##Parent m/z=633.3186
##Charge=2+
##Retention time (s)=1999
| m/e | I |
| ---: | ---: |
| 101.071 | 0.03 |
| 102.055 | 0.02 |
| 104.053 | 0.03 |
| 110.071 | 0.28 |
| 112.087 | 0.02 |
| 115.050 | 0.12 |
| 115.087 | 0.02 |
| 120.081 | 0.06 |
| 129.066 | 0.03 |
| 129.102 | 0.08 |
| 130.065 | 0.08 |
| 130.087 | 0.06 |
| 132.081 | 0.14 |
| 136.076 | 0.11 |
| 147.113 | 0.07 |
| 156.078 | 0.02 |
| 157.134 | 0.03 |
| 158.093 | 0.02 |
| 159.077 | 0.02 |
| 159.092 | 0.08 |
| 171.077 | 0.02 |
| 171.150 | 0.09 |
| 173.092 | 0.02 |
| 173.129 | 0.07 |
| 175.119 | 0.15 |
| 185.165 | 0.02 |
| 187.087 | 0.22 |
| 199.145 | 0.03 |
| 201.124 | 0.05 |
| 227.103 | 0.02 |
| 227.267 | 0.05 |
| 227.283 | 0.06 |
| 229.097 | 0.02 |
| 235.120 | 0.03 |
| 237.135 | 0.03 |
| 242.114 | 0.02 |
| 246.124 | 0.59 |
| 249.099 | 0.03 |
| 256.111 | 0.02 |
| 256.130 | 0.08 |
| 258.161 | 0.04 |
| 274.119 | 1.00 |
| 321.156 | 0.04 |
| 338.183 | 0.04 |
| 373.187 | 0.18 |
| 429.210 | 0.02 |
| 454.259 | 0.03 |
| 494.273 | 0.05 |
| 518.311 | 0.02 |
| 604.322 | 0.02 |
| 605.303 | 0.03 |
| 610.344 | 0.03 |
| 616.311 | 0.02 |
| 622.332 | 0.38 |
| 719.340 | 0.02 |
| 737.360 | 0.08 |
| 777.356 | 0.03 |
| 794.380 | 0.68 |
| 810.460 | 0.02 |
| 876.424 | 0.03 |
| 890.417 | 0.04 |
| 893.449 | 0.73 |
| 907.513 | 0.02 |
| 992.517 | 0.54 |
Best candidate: SWVVGDQGVYR (99%)
Modified residues: none; Elemental formula: C57H84N16O17; Theoretical neutral mass: 1264.6200 Da; Precursor error: +2.1 ppm; Explained intensity: 70%; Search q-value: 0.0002; Precursor neutral mass: 1264.623 Da; Residues whose order the peaks leave open: S1-W2, G8-V9
What each peak is:
101.071,immonium Q
112.087,immonium R-NH3
136.076,immonium Y
158.093,y1-NH3
159.092,immonium W
171.150,internal VV-CO
175.119,y1
199.145,internal VV
246.124,a2
256.111,b2-H2O
274.119,b2
321.156,y2-NH3
338.183,y2
373.187,b3
494.273,y4
605.303,y5-NH3
622.332,y5
737.360,y6
777.356,y7-NH3
794.380,y7
876.424,y8-NH3
893.449,y8
992.517,y9

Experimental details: For digestion, trypsin was used. Fragmentation = HCD.